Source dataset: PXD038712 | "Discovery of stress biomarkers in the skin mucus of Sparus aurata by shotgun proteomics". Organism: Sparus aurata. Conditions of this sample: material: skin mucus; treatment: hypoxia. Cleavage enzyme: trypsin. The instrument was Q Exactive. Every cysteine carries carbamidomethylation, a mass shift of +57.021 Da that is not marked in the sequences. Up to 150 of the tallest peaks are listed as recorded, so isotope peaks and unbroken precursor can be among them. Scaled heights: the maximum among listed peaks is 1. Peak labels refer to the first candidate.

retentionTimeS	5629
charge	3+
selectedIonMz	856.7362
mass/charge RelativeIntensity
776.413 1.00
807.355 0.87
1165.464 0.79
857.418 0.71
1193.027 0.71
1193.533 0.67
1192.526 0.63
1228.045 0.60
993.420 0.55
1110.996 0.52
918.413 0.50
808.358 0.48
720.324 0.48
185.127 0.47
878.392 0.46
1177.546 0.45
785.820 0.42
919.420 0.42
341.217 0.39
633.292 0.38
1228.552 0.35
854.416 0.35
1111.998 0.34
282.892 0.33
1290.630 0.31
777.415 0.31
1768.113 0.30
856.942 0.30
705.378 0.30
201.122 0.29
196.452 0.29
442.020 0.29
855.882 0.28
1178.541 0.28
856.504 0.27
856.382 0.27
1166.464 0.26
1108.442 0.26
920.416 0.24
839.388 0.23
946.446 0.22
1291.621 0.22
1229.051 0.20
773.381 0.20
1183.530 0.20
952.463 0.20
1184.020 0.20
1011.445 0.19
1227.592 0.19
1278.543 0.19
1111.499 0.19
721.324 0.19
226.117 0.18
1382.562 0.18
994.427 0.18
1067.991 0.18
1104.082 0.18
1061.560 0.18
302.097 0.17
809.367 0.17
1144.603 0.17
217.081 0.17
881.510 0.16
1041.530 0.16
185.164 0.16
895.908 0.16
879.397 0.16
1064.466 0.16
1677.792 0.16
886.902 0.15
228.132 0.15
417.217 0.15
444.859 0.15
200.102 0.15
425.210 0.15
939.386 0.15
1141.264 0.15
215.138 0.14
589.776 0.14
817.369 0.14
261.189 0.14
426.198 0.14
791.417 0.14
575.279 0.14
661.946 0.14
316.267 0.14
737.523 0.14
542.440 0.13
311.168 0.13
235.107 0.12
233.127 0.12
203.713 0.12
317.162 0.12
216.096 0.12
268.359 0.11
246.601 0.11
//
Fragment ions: y3 +NQR = 417.217, y5 +SE = 633.292, y6 +S = 720.324, y7 +S = 807.355, y8 +A = 878.392, y9 +D = 993.420, y10 +D = 1108.442, y11 +G = 1165.464, y12 +L = 1278.543, y16++ = 895.908, y20++ = 1110.996, y21++ +Y = 1192.526, y22++ +A = 1228.045, b2 +IA = 185.127, b10 = 1177.546, b11 +L = 1290.630, y16-H2O++ = 886.902, y21-H2O++ = 1183.530, int(SE) = 217.081, int(AY) = 235.107, int(DDA) = 302.097, y6 M+1 = 721.324, y7 M+1 = 808.358, y7 M+2 = 809.367, y8 M+1 = 879.397, y9 M+1 = 994.427, y20++ M+1 = 1111.499, y20++ M+2 = 1111.998, y11 M+1 = 1166.464, b10 M+1 = 1178.541, y21++ M+1 = 1193.027, y21++ M+2 = 1193.533, y22++ M+1 = 1228.552, y22++ M+2 = 1229.051
Proposed peptide: IAYSDEVRNELLGDDASSSENQR - highly likely, 90%
PTMs: none; Molecular formula: C104H166N32O44; Calculated mass: 2567.1736 Da; Mass error: +5.1 ppm; Matched intensity: 47%; Cleavages seen: 14 of 22; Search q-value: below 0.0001; Precursor neutral mass: 2567.187 Da